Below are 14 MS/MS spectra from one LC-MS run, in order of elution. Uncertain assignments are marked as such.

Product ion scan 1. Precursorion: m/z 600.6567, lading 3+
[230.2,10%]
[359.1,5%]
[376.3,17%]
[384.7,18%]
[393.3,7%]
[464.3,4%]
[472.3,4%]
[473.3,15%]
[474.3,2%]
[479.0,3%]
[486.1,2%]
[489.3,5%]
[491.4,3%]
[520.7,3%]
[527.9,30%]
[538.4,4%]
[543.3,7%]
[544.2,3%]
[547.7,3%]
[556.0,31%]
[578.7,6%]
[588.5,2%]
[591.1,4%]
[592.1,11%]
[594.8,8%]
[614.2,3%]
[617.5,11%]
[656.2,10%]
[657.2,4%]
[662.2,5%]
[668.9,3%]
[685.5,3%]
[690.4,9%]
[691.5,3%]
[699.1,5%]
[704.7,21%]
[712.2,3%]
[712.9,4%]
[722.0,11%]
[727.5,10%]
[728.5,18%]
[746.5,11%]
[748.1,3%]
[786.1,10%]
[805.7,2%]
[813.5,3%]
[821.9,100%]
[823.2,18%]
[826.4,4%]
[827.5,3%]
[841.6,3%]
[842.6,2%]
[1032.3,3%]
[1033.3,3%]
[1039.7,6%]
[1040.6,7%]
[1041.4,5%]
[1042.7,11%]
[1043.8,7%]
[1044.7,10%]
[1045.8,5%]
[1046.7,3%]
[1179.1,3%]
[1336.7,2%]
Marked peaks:
376.3  y1+ +K(+229.16)
489.3  y2+ +I
617.5  y3+ +Q
746.5  y4+ +E
556.0  y7++ +NLD(+21.98)
1336.7  y9+ +PE
668.9  y9++
704.7  y10++ +A
393.3  b1+ +(+229.16)-Y
464.3  b2+ +A
690.4  b4+ +PE
527.9  b7++ +NLD(+21.98)
592.1  b8++ +E
656.2  b9++ +Q
712.9  b10++ +I
728.5  y4-H2O+
543.3  b3-H2O+
594.8  parent-H2O+++
544.2  b3-H2O+ 13C
691.5  b4+ 13C
Match: (+229.16)-YAPENLDEQIK(+229.16), carrying a sodium ion in place of a proton (+21.982 Da) at an undetermined site, probable
Species: Homo sapiens

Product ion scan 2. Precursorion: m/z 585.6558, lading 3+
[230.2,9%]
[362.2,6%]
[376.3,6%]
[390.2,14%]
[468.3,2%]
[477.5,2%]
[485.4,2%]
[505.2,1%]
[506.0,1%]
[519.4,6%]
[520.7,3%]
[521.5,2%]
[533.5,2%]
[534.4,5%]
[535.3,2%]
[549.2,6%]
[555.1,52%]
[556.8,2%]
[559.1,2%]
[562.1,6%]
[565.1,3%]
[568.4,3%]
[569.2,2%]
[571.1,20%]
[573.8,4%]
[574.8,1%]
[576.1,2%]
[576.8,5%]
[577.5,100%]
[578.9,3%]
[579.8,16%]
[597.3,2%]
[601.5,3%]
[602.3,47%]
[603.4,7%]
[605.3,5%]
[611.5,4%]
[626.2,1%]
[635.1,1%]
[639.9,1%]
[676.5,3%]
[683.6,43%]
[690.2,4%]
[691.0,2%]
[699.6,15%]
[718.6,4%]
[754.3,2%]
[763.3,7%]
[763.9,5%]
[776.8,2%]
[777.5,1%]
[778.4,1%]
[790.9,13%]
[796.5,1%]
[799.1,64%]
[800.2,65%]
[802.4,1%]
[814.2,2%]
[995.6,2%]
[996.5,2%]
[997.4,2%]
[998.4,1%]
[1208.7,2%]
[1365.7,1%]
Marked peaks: none
Match: unassigned

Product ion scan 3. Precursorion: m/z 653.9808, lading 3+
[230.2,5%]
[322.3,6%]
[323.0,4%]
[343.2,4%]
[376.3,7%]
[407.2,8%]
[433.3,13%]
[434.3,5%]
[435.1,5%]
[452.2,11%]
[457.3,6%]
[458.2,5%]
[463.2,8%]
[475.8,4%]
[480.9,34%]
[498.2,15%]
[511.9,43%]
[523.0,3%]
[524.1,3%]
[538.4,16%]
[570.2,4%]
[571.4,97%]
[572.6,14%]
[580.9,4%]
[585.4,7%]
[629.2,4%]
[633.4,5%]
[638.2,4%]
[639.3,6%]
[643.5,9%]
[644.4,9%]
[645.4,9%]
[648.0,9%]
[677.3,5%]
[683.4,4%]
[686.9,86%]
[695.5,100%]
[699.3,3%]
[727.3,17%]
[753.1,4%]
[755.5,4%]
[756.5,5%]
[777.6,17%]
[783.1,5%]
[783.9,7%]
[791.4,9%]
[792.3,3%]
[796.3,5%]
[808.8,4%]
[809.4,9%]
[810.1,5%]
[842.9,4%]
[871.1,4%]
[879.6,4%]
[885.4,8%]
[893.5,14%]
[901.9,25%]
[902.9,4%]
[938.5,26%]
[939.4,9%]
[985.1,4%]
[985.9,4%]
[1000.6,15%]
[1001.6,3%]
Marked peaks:
480.9  y8++
538.4  y9++ +D
695.5  y12++ +QGE
753.1  y13++ +D
809.4  y14++ +L
343.2  b1+ +(+229.16)-I
571.4  b3+ +LD
756.5  b5+ +QG
885.4  b6+ +E
1000.6  b7+ +D
777.6  b12++
893.5  b14++ +MT
648.0  parent-H2O+++
1001.6  b7+ 13C
Match: (+229.16)-ILDQGEDFPASEMTR with a sodium ion in place of a proton (+21.982 Da); the site is not settled, probable
Species: Homo sapiens

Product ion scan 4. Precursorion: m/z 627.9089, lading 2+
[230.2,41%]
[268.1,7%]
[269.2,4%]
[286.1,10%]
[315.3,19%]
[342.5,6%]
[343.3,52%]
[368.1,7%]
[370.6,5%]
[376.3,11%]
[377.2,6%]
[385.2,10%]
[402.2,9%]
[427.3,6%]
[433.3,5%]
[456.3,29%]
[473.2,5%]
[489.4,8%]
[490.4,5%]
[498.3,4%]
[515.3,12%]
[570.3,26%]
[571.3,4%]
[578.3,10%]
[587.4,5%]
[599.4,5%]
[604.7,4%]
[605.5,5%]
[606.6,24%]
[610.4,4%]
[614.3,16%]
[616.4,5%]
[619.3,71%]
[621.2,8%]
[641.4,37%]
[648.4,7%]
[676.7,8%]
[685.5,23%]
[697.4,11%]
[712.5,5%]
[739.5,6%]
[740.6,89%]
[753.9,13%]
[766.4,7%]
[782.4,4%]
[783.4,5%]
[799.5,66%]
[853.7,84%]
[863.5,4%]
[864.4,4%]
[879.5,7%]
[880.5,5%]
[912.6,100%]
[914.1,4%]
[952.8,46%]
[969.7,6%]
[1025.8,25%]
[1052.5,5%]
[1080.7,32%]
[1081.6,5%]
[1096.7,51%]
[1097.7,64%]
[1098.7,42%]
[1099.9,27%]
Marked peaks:
402.2  y3+ +VQR
515.3  y4+ +I
614.3  y5+ +V
685.5  y6+ +A
799.5  y7+ +N
912.6  y8+ +L
343.3  b1+ +(+229.16)-L
456.3  b2+ +L
570.3  b3+ +N
641.4  b4+ +A
740.6  b5+ +V
853.7  b6+ +I
952.8  b7+ +V
1080.7  b8+ +Q
286.1  y2-NH3+
385.2  y3-NH3+
498.3  y4-NH3+
315.3  a1+
712.5  a5+
619.3  parent-H2O++
571.3  b3+ 13C
1081.6  b8+ 13C
Match: (+229.16)-LLNAVIVQR, confident
Mods: a TMT 6/10/11-plex tag on the N-terminus
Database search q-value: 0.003
Species: Homo sapiens
Order not shown by the fragments: none

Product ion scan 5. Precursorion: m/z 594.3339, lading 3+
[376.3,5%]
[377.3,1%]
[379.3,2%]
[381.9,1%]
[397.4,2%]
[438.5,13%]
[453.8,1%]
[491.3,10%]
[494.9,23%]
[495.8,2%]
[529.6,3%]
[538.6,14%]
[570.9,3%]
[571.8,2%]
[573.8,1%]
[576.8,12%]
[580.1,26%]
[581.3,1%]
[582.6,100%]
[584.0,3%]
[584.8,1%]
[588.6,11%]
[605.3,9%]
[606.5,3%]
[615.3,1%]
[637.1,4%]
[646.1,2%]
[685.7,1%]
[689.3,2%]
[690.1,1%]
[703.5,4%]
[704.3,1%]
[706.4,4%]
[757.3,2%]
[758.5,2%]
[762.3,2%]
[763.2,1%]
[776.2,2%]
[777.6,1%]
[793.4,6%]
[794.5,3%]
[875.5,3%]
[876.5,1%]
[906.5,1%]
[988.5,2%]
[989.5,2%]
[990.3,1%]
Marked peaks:
376.3  y1+ +K(+229.16)
491.3  y2+ +D
605.3  y3+ +N
706.4  y4+ +T
793.4  y5+ +S
584.0  y8++ +FLL
875.5  b6+
438.5  b6++
988.5  b7+ +L
494.9  b7++
538.6  b8++ +S
646.1  b10++ +TN
703.5  b11++ +D
689.3  y4-NH3+
580.1  b9-H2O++
637.1  b10-H2O++
377.3  y1+ 13C
606.5  y3+ 13C
690.1  y4-NH3+ 13C
794.5  y5+ 13C
876.5  b6+ 13C
989.5  b7+ 13C
Match: (+229.16)-N(+0.98)AAQFLLSTNDK(+229.16), likely; or (+229.16)-NAAQ(+0.98)FLLSTNDK(+229.16), unlikely
Localization is not certain.
Species: Homo sapiens

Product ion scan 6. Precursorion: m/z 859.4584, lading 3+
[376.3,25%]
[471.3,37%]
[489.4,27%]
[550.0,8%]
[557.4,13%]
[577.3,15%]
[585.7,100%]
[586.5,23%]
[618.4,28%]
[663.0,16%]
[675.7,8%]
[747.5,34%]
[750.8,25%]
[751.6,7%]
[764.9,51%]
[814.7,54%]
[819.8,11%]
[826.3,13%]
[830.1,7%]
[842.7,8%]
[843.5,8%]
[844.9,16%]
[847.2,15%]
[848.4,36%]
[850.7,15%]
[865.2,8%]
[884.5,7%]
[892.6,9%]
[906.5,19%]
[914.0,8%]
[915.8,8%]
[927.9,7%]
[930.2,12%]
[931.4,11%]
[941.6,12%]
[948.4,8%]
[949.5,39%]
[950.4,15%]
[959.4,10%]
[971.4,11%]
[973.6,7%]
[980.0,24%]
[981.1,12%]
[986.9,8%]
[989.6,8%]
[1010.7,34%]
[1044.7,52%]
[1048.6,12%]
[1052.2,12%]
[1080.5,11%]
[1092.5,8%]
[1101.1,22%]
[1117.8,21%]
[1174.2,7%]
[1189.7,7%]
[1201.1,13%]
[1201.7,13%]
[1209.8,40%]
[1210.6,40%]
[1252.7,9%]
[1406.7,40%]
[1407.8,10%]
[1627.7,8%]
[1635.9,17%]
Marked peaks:
376.3  y1+ +K(+229.16)
489.4  y2+ +L
618.4  y3+ +E
747.5  y4+ +E
848.4  y5+ +T
949.5  y6+ +T
1048.6  y7+ +V
1252.7  y9+ +GF
675.7  y10++ +D(-18.01)
1406.7  y11+ +G
1635.9  y13+ +ND
1010.7  y16++ +RID
1117.8  y18++ +VD
557.4  b3+ +(+229.16)-IVD
941.6  b6+ +RID
585.7  b8++ +ND
663.0  b10++ +GD(-18.01)
764.9  b12++ +GF
1627.7  b13+ +V
814.7  b13++
865.2  b14++ +T
915.8  b15++ +T
980.0  b16++ +E
1044.7  b17++ +E
1101.1  b18++ +L
906.5  b15-H2O++
471.3  y2-H2O+ or b6++
971.4  b16-NH3++ or b16-H2O++
1092.5  b18-NH3++ or b18-H2O++
950.4  y6+ 13C
1407.8  y11+ 13C
Match: (+229.16)-IVDRIDNDGD(-18.01)GFVTTEELK(+229.16), likely; or (+229.16)-IVDRIDND(-18.01)GDGFVTTEELK(+229.16), unlikely
Localization is not certain.
Species: Homo sapiens

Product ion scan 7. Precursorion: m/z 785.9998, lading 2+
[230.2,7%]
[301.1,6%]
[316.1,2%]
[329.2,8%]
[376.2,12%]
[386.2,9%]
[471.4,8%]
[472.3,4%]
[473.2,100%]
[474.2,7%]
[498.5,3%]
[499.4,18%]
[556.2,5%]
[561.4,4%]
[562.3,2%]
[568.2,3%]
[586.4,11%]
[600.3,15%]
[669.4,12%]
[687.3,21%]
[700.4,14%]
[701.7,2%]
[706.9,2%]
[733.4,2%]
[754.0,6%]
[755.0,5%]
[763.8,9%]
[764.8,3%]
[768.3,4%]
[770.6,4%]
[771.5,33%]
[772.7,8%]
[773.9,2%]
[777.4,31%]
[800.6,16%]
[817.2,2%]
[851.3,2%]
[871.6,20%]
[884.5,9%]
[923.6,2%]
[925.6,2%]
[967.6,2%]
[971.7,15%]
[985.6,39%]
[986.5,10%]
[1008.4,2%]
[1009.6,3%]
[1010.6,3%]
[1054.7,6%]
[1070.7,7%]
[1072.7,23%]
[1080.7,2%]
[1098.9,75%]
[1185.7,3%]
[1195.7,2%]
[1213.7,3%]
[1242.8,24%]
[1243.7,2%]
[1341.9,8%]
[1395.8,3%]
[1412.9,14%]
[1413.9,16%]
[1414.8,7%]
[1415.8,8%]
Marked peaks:
376.2  y1+ +K(+229.16)
473.2  y2+ +P
586.4  y3+ +L
700.4  y4+ +N
771.5  y5+ +A
884.5  y6+ +I
971.7  y7+ +S
1072.7  y8+ +T
1185.7  y9+ +L
1242.8  y10+ +G
329.2  b1+ +(+229.16)-V
386.2  b2+ +G
499.4  b3+ +L
600.3  b4+ +T
687.3  b5+ +S
800.6  b6+ +I
871.6  b7+ +A
985.6  b8+ +N
1098.9  b9+ +L
1195.7  b10+ +P
1054.7  y8-H2O+
669.4  b5-H2O+
967.6  b8-H2O+
1080.7  b9-H2O+
301.1  a1+
471.4  a3+
1070.7  a9+
777.4  parent-H2O++
474.2  y2+ 13C
986.5  b8+ 13C
1243.7  y10+ 13C
Match: (+229.16)-VGLTSIANLPK(+229.16), confident
Mods: a TMT 6/10/11-plex tag on the N-terminus and a TMT 6/10/11-plex tag on K11
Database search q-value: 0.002
Species: Homo sapiens
Order not shown by the fragments: none

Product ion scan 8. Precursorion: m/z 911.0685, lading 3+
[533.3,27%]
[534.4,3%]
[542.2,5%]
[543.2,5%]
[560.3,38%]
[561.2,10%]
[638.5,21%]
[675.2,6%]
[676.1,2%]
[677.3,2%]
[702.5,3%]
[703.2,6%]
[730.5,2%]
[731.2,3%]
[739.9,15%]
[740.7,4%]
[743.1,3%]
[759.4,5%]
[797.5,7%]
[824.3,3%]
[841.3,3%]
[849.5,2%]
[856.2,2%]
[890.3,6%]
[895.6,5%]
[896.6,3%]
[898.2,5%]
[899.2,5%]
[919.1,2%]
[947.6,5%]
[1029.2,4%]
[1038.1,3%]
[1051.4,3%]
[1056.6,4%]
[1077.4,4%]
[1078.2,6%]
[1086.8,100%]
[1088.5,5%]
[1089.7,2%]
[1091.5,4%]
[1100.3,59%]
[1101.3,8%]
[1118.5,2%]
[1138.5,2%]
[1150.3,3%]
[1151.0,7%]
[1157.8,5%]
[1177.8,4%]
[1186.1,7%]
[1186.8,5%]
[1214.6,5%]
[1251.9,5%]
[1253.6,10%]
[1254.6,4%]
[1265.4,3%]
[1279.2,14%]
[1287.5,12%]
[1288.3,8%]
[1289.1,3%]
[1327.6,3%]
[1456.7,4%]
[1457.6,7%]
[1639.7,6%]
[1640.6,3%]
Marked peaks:
560.3  y4+
675.2  y5+ +D
1051.4  y8+ +NVY
1214.6  y9+ +Y
1327.6  y10+ +I
739.9  y11++ +E(+21.98)
797.5  y12++ +D
890.3  y14++ +GE
919.1  y15++ +G
1056.6  y18++ +GFA
1100.3  y19++ +S
533.3  b3+ +(+229.16)-GMD
677.3  b5+ +SG
824.3  b6+ +F
895.6  b7+ +A
1138.5  b10+ +GGE
1253.6  b11+ +D
759.4  b13++ +E(+21.98)I
1086.8  b18++
1186.1  b20++ +QA
1279.2  b21++ +W
542.2  y4-H2O+
534.4  b3+ 13C
561.2  y4+ 13C
676.1  y5+ 13C
896.6  b7+ 13C
1254.6  b11+ 13C
Match: (+229.16)-GMDSGFAGGEDEIYNVYDQAWR with a sodium ion in place of a proton (+21.982 Da) (unlocalised), probable
Species: Homo sapiens

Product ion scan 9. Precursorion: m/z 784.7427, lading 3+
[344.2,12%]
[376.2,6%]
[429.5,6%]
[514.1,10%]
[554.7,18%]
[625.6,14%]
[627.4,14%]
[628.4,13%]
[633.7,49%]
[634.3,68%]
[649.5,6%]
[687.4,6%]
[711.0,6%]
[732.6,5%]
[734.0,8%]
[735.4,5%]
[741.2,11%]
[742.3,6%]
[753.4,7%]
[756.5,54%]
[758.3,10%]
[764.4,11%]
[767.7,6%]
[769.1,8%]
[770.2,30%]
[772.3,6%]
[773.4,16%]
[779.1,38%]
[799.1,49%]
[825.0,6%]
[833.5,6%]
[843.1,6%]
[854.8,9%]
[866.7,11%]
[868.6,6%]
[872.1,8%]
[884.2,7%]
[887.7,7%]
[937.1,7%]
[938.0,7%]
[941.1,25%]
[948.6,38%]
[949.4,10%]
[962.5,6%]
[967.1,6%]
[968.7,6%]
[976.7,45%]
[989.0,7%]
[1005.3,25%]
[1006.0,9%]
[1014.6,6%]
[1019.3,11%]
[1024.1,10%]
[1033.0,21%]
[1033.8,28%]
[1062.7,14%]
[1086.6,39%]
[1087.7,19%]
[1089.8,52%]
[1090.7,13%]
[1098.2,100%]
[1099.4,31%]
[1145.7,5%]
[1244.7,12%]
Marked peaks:
687.4  y6+
758.3  y7+ +A
1014.6  y9+ +QQ
1145.7  y10+ +M
1244.7  y11+ +V
799.1  y14++ +SQD(+21.98)
948.6  y17++ +GIE
1005.3  y18++ +L
344.2  b1+ +(+229.16)-N
514.1  b3+ +LG
627.4  b4+ +I
756.5  b5+ +E
734.0  b11++
833.5  b13++ +QA
884.2  b14++ +T
941.1  b15++ +N
976.7  b16++ +A
1033.0  b17++ +I
1089.8  b18++ +L
868.6  y8-H2O+
1024.1  b17-H2O++
429.5  a2+
779.1  parent-H2O+++
Match: (+229.16)-NLGIESQDVMQQATNAILR plus a sodium ion in place of a proton (+21.982 Da), site not determined, probable
Species: Homo sapiens

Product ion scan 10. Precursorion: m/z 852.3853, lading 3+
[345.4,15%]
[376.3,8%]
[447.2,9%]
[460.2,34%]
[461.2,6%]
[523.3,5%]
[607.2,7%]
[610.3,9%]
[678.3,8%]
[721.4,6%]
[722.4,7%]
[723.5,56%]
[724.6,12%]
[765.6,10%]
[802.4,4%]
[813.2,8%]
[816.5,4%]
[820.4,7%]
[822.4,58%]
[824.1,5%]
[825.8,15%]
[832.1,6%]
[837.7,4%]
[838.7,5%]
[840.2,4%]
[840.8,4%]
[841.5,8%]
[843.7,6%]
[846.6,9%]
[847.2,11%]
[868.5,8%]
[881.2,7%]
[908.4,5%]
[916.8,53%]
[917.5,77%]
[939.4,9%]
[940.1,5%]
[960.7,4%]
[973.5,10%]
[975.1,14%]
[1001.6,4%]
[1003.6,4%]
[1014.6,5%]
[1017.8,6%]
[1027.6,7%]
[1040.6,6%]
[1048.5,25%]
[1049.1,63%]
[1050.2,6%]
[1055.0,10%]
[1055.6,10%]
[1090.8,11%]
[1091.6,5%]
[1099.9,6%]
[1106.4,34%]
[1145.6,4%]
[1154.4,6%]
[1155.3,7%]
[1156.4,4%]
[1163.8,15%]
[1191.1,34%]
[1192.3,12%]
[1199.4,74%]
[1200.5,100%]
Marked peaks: none
Match: no confident match

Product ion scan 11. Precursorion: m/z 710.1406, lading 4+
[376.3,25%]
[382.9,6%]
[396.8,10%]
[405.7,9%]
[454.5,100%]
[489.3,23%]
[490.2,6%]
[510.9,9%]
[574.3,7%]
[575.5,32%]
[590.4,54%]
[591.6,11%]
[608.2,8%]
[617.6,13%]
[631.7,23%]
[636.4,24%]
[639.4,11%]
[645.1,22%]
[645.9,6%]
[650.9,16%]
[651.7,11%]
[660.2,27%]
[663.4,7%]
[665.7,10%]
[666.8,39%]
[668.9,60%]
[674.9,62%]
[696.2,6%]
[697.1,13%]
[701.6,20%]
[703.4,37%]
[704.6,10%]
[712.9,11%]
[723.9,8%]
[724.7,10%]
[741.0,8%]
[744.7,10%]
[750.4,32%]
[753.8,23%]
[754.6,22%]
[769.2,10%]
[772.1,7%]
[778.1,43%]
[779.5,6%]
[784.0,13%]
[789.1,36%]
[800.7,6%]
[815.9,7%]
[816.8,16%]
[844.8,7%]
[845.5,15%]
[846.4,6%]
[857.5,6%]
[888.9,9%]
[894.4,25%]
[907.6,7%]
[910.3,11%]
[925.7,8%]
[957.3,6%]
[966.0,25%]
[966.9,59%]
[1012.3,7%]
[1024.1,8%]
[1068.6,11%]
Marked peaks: none
Match: none found

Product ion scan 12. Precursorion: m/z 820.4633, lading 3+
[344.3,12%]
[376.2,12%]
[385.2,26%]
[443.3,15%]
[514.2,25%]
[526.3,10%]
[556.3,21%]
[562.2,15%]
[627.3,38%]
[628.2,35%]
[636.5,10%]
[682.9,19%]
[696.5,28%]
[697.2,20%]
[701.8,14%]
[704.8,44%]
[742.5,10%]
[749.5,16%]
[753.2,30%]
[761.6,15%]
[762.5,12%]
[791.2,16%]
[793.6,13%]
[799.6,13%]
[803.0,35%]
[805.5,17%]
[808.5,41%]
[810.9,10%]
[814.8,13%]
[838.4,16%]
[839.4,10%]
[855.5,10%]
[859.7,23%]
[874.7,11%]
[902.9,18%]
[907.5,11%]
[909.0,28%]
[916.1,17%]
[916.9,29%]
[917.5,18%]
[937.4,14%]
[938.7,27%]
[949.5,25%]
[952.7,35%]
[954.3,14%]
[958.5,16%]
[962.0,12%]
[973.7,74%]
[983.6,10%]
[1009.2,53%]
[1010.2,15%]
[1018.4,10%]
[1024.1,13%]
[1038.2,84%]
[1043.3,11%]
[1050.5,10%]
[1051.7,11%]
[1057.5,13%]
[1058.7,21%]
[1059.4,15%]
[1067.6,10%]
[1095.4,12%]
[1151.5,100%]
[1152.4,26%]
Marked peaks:
385.2  y3+ +IPR
514.2  y4+ +E
855.5  y7+ +LVE
954.3  y8+ +V
1067.6  y9+ +L
701.8  y12++ +PSE(+21.98)
916.9  y16++
952.7  y17++ +A
1009.2  y18++ +L
1058.7  y19++ +V
344.3  b1+ +(+229.16)-N
443.3  b2+ +V
556.3  b3+ +L
627.3  b4+ +A
958.5  b7+ +PYA
1057.5  b8+ +V
803.0  b13++
909.0  b15++ +LV
973.7  b16++ +E
1038.2  b17++ +E
838.4  y7-NH3+
742.5  y6+ or y13-H2O++
839.4  y7-NH3+ 13C
Match: (+229.16)-NVLAPYAVPSELVLVEEIPR, carrying a sodium ion in place of a proton (+21.982 Da) at an undetermined site, probable
Species: Homo sapiens

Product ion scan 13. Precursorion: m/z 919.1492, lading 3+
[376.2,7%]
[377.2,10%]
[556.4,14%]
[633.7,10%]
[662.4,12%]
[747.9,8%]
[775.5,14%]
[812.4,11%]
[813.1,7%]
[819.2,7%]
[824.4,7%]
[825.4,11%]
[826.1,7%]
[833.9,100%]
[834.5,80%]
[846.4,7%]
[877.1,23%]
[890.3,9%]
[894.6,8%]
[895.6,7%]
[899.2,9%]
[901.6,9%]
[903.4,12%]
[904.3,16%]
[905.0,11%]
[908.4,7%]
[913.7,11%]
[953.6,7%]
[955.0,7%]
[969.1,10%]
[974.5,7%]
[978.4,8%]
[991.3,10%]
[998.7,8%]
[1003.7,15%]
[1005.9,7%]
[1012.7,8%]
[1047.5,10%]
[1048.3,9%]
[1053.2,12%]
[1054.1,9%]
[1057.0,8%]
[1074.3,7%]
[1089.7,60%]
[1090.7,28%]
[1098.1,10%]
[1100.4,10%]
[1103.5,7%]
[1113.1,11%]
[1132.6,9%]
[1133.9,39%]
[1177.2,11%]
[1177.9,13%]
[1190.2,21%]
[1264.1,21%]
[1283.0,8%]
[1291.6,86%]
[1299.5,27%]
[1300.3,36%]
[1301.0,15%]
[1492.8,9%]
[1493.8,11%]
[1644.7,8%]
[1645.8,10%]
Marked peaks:
819.2  y7+
1132.6  y10+ +EAL
833.9  y15++
991.3  y18++ +AQD
1047.5  y19++ +L
1133.9  y21++ +TA
1190.2  y22++ +L
377.2  b1+ +(+229.16)-F
662.4  b4+ +LTA
775.5  b5+ +L
846.4  b6+ +A
974.5  b7+ +Q
1089.7  b8+ +D
812.4  b13++
877.1  b14++ +E
969.1  b16++ +AL
1012.7  b17++ +S
1113.1  b19++ +VT
1177.2  b20++ +E
1291.6  b22++ +LD
1492.8  y13-H2O+
1493.8  y13-NH3+
1074.3  y20-H2O++
1053.2  b18-H2O++
1003.7  y9+ or b17-H2O++
1090.7  b8+ 13C
Match: (+229.16)-FLTALAQDGVINEEALSVTELDR and a sodium ion in place of a proton (+21.982 Da), position not fixed by the fragments, probable
Species: Homo sapiens

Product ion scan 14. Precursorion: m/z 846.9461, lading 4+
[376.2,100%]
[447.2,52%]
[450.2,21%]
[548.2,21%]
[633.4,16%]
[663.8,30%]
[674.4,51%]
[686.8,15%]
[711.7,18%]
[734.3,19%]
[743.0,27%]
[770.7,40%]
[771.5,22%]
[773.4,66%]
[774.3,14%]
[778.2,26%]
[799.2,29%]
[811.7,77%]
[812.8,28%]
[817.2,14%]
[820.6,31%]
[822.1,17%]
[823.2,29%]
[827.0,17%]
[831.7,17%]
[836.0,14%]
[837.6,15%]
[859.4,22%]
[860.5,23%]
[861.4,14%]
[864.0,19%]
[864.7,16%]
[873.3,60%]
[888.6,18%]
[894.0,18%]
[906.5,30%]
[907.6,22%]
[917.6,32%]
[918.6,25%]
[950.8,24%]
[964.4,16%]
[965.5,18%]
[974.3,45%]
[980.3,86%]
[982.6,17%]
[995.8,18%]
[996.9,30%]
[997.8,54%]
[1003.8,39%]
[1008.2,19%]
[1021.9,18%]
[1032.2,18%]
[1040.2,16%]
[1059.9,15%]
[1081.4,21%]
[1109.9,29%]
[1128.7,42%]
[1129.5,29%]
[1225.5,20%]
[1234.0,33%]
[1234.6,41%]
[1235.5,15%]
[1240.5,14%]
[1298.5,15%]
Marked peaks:
376.2  y1+ +K(+229.16)
447.2  y2+ +A
548.2  y3+ +T
778.2  y5+ +DD
906.5  y6+ +Q
743.0  y11++
873.3  y13++ +FL
1234.0  y20++
674.4  b4+
773.4  b5+ +V
860.5  b6+ +S
917.6  b7+ +G
770.7  b13++
820.6  b14++ +V
894.0  b15++ +F
950.8  b16++ +L
1081.4  b18++ +NF
811.7  b14-H2O++
774.3  b5+ 13C
861.4  b6+ 13C
907.6  y6+ 13C
Match: (+229.16)-LMTVVSGPDPVNTVFLNFM(+15.99)AVQDDTAK(+229.16) selected as M+1, likely; or (+229.16)-LMTVVSGPDPVNTVFLN(+0.98)FM(+15.99)AVQDDTAK(+229.16), unlikely
A deamidated peptide is hard to tell from a heavier isotope of the unmodified one.
Species: Homo sapiens

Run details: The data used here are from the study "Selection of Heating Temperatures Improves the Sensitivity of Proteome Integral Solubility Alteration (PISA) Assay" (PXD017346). The biological source of the sample is Homo sapiens. Conditions of this sample: material: cell line lysate. The digestion used trypsin. The instrument in this experiment was Orbitrap Fusion; ions were fragmented by CID. Fragment masses are of low resolution, good to about 0.5 m/z.